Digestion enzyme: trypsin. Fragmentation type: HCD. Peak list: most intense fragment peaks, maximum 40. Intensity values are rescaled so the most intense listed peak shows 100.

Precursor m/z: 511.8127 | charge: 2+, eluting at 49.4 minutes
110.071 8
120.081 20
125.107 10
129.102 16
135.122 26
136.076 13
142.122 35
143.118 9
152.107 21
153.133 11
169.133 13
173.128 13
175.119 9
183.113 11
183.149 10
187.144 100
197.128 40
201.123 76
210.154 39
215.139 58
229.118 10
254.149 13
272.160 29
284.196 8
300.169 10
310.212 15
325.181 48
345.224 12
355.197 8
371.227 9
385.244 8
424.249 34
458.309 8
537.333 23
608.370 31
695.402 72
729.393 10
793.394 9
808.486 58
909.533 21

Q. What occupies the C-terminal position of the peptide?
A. That is lysine (K).

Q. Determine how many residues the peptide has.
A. Length: 10 residues.

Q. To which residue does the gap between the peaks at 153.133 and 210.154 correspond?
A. The difference is 57.021, which corresponds to glycine (G), residue mass 57.021.

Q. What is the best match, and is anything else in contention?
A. LTLSALVDGK(+6.02) (99%)

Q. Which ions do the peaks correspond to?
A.
135.12: y1-H2O
153.13: y1
173.13: int LS-CO
183.11: int LS-H2O
187.14: a2
197.13: b2-H2O
201.12: int LS
210.15: y2
215.14: b2
254.15: int LSA-H2O
272.16: int LSA
284.20: int ALV
310.21: b3-H2O
325.18: y3
371.23: int SALV
385.24: int LSAL
424.25: y4
537.33: y5
608.37: y6
695.40: y7
808.49: y8
909.53: y9

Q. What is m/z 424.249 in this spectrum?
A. It is y4 at m/z 424.249: the last 4 residues (VDGK), charge 1+.

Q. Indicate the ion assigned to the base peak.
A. You are looking at a2 at m/z 187.144, which corresponds to the first 2 residues (LT), charge 1+, minus CO.

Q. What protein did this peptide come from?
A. Non-selective voltage-gated ion channel VDAC2 (Vdac2, Q60930), residues 269 to 278.

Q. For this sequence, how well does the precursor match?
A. The m/z calculates to 511.8130, so the error is -0.6 ppm.